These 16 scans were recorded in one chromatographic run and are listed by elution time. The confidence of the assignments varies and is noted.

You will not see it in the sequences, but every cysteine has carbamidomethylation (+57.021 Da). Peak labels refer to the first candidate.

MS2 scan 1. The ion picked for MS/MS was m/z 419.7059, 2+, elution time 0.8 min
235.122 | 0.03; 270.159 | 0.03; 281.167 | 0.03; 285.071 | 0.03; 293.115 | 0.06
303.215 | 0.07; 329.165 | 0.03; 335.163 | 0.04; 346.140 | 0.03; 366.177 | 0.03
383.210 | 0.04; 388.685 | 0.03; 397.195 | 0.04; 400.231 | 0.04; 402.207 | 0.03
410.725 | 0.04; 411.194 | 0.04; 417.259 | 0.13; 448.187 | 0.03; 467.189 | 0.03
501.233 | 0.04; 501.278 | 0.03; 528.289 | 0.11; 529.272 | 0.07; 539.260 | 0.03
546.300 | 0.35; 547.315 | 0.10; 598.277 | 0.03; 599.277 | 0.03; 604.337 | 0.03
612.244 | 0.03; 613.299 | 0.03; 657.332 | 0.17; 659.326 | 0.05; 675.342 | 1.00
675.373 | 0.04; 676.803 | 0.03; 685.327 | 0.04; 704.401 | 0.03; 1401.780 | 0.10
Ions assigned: nothing assigned
Plausible peptides: no peptide assigned

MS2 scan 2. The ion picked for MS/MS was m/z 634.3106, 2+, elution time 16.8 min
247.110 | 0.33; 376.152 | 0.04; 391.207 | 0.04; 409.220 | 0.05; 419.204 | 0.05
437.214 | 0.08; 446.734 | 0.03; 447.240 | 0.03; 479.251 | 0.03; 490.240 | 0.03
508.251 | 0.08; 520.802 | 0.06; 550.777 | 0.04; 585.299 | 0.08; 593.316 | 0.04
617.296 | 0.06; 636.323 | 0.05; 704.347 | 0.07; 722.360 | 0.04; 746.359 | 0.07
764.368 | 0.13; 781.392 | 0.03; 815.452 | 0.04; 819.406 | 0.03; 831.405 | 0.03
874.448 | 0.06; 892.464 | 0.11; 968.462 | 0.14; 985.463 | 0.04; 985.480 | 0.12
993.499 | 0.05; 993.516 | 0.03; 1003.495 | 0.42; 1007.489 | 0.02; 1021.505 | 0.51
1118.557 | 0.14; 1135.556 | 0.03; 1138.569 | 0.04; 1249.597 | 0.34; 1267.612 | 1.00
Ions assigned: nothing assigned
Plausible peptides: none found

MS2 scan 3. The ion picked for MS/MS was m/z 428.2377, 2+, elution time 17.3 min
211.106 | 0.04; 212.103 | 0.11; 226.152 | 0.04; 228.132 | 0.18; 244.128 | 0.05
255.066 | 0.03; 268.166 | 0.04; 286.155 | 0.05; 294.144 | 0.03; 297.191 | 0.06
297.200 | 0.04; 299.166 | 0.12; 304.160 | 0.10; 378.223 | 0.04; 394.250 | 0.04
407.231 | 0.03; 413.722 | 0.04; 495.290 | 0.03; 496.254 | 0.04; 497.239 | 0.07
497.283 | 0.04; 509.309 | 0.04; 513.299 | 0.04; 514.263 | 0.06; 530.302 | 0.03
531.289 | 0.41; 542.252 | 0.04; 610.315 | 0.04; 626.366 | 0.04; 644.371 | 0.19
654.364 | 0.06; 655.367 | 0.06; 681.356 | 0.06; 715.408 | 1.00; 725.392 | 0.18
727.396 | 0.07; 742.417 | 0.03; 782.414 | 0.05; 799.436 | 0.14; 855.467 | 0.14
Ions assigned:
m/z 644.371: y6
m/z 212.103: b2
m/z 497.239: b5
m/z 610.315: b6
m/z 681.356: b7
m/z 626.366: y6-H2O
m/z 855.467: p
Plausible peptides:
- PNGLDIAR, probability 0.30
- NPGQQAIK, probability 0.10
More than one peptide fits the precursor and some of the fragments.

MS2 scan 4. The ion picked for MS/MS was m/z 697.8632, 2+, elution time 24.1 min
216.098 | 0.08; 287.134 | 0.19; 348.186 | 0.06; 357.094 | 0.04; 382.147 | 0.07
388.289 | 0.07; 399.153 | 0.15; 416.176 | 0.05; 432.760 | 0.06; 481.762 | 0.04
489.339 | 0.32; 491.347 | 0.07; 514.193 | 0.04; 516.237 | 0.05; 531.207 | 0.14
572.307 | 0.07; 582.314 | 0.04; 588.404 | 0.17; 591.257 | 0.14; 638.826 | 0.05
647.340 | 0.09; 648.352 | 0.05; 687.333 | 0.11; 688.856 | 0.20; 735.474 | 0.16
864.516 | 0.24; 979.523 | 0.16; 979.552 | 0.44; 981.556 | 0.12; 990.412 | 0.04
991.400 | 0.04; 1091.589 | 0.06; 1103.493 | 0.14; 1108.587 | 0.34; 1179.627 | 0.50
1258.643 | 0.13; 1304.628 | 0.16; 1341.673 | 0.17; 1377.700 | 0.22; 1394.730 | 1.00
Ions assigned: nothing assigned
Plausible peptides: unknown

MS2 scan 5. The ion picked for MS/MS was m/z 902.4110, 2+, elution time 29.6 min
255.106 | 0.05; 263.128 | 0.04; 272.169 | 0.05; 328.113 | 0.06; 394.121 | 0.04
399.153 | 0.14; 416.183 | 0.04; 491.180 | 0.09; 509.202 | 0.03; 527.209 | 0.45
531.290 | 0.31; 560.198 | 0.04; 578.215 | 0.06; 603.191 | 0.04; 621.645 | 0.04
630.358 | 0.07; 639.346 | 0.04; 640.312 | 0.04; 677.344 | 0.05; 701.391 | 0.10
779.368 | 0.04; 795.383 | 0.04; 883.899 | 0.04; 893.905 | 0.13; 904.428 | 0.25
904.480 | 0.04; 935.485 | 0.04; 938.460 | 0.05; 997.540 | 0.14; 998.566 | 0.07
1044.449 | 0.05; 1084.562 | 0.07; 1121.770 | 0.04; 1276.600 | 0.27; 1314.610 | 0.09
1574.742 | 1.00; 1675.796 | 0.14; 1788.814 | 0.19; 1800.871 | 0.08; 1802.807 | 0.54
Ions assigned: nothing assigned
Plausible peptides: unidentified

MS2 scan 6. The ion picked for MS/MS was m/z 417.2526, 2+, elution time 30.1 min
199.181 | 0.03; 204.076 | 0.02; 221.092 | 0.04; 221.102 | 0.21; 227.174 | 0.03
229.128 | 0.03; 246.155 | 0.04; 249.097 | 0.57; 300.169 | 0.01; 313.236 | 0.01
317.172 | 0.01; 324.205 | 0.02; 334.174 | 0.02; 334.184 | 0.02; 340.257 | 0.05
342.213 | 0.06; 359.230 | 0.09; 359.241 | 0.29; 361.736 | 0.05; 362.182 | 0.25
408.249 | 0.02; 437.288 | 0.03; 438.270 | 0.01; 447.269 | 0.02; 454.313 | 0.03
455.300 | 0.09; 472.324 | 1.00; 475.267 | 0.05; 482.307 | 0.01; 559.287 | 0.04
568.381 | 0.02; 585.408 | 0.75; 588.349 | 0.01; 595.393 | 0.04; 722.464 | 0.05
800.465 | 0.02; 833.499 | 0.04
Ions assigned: nothing assigned
Plausible peptides: no confident match

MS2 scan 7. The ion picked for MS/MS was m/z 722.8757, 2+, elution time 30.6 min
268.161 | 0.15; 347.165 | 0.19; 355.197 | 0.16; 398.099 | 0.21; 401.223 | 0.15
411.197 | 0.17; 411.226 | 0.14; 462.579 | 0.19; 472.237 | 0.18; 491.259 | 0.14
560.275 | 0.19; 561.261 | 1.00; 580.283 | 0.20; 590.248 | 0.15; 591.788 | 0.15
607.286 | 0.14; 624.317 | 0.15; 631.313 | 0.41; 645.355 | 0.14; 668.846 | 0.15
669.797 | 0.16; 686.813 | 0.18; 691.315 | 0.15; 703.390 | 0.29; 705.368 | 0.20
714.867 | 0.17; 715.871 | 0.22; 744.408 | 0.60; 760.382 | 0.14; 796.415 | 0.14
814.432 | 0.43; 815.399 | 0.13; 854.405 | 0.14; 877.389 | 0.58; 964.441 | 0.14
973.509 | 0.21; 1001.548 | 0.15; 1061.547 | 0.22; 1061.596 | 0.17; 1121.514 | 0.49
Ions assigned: nothing assigned
Plausible peptides: none found

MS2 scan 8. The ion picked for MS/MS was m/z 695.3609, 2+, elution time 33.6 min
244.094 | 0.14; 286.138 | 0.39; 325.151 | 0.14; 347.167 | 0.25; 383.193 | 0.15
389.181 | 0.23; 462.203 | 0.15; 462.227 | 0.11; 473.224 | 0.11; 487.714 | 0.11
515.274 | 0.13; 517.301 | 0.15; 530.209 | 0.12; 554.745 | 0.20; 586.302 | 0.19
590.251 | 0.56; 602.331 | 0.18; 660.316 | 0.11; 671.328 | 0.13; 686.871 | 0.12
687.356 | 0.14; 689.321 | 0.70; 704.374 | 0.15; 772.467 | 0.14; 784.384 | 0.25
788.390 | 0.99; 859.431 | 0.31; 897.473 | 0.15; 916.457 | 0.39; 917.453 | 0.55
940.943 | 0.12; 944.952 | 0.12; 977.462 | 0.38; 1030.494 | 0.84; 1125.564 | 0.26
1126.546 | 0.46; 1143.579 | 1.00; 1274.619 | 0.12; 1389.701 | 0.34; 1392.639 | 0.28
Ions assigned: nothing assigned
Plausible peptides: unassigned

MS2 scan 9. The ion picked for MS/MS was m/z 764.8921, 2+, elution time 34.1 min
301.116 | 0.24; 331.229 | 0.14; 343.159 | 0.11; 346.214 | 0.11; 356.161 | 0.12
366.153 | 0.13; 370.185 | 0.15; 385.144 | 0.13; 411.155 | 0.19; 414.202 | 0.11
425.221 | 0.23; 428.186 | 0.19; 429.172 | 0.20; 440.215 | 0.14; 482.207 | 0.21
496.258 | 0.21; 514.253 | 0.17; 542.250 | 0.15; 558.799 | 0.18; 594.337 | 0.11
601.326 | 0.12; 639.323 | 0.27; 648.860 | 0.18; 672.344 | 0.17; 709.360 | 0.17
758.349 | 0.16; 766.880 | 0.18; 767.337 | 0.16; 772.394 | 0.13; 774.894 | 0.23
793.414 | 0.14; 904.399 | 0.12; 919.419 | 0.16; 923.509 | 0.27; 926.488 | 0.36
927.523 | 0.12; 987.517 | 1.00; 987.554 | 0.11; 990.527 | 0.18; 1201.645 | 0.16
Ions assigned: nothing assigned
Plausible peptides: not identified

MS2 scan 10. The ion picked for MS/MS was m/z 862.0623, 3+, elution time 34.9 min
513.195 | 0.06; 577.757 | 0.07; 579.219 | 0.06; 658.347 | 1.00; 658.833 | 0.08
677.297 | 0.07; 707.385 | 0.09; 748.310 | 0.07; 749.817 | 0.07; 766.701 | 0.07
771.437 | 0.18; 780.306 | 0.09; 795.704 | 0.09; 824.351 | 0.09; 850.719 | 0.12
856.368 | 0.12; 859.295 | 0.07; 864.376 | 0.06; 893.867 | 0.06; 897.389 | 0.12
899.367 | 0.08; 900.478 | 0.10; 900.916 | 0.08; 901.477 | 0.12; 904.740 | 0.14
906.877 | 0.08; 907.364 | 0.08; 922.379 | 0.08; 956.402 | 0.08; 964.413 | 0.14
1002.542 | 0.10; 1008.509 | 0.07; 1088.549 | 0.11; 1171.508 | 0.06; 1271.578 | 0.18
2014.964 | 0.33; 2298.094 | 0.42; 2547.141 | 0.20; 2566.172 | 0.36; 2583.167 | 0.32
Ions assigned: nothing assigned
Plausible peptides: no confident match

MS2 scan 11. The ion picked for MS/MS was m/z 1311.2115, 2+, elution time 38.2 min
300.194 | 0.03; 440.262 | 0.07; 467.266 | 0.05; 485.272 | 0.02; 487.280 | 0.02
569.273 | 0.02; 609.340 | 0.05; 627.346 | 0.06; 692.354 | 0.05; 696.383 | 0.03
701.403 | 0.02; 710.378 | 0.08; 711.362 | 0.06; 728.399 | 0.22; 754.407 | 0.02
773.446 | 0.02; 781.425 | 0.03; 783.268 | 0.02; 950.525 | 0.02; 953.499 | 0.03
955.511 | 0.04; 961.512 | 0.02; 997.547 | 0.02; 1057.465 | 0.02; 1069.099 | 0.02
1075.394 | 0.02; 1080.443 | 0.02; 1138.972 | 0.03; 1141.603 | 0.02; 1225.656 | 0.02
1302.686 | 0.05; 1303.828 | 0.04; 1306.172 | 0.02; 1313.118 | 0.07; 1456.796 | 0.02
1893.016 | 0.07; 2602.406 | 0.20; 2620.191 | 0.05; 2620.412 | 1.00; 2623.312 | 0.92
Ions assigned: nothing assigned
Plausible peptides: no reliable match
Some peaks fit a peptide that may have been co-isolated: VANSLAATPQPPAPILEPSAPSAPPAR/2 at m/z 1310.72, with y4 440.262, b5 485.272, b7 627.346, b8 728.399, b10 953.499, y19 1893.016

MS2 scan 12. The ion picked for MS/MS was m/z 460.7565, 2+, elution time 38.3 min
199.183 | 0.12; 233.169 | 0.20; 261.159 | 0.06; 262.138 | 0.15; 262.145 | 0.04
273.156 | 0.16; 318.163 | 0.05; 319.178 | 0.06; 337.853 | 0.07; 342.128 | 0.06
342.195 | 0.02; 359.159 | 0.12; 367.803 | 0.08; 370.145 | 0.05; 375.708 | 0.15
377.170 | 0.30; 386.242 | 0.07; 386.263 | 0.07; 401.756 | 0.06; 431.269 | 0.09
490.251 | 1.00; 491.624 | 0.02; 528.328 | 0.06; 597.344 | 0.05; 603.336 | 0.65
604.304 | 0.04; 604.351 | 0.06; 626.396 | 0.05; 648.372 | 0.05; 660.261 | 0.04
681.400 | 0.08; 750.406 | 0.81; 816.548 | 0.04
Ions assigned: nothing assigned
Plausible peptides: none found

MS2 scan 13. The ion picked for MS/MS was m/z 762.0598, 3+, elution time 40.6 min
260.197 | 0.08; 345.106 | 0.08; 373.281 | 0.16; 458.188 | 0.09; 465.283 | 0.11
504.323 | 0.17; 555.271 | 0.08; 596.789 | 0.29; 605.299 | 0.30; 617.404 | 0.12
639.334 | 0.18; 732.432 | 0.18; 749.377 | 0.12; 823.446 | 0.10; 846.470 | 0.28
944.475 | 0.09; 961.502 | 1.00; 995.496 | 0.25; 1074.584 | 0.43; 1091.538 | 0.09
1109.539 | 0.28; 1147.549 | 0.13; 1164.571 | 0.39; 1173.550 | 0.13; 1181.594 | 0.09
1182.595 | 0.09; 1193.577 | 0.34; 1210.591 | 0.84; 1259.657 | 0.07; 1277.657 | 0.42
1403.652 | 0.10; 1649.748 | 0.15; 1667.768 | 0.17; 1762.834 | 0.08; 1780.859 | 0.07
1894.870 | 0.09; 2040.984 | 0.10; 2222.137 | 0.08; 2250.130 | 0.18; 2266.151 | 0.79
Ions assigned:
m/z 260.197: y2
m/z 373.281: y3
m/z 504.323: y4
m/z 617.404: y5
m/z 732.432: y6
m/z 846.470: y7
m/z 961.502: y8
m/z 1074.584: y9
m/z 465.283: b4
m/z 823.446: b7
m/z 605.299: b11++
m/z 944.475: y8-NH3
m/z 1091.538: b10-NH3
m/z 596.789: b11-NH3++
m/z 1649.748: b15-NH3
m/z 1762.834: b16-NH3
m/z 345.106: internal DND
m/z 458.188: internal LDND
Plausible peptides:
- IITHPNFNGNTLDNDIMLIK with an M+1 precursor, probability 0.90

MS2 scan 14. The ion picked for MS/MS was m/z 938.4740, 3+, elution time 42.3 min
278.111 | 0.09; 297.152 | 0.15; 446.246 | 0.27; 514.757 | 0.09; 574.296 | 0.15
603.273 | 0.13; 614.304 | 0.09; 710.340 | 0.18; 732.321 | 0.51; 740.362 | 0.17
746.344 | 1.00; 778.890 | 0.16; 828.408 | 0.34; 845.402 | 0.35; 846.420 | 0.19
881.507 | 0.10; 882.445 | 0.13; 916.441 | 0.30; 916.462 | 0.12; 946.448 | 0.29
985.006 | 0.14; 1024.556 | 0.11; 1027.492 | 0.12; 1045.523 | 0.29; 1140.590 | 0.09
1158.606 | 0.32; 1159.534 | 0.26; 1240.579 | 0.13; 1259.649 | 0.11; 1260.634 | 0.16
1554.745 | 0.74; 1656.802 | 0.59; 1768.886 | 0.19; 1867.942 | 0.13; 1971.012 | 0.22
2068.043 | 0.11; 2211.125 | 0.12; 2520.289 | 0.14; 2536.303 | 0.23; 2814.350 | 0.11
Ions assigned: nothing assigned
Plausible peptides: no reliable match

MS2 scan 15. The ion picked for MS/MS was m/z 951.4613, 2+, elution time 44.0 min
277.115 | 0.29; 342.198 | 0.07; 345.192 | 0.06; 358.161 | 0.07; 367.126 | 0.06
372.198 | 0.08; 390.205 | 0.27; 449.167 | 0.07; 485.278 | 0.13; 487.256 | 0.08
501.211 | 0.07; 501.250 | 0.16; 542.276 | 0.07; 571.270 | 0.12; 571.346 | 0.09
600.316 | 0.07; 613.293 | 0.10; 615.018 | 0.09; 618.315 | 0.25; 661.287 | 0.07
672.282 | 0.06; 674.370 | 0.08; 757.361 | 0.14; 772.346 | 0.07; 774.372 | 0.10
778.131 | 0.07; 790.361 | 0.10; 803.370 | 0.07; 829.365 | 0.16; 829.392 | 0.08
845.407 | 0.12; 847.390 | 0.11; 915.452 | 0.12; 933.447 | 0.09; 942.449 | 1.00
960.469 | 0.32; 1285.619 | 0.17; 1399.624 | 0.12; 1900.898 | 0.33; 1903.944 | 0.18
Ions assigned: nothing assigned
Plausible peptides: unidentified

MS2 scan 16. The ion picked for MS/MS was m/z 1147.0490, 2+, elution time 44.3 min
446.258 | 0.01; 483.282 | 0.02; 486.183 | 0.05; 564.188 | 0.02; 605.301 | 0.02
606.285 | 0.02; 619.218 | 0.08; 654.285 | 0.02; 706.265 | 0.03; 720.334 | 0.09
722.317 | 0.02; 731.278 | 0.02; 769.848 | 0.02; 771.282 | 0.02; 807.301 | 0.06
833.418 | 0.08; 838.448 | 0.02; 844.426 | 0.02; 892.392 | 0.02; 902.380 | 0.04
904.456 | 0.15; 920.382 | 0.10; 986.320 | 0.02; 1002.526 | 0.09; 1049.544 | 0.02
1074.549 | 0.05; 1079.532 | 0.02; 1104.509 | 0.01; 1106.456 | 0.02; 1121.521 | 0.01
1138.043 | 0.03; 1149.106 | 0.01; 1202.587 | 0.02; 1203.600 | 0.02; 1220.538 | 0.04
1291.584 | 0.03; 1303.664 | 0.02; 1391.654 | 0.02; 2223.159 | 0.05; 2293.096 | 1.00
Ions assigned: nothing assigned
Plausible peptides: unassigned

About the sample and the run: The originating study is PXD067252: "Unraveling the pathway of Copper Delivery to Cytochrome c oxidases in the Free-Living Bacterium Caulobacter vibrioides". The sample material stems from Caulobacter vibrioides NA1000. Experimental condition: strain: NA1000; material: whole cells. Enzyme: trypsin. The instrument was timsTOF Pro.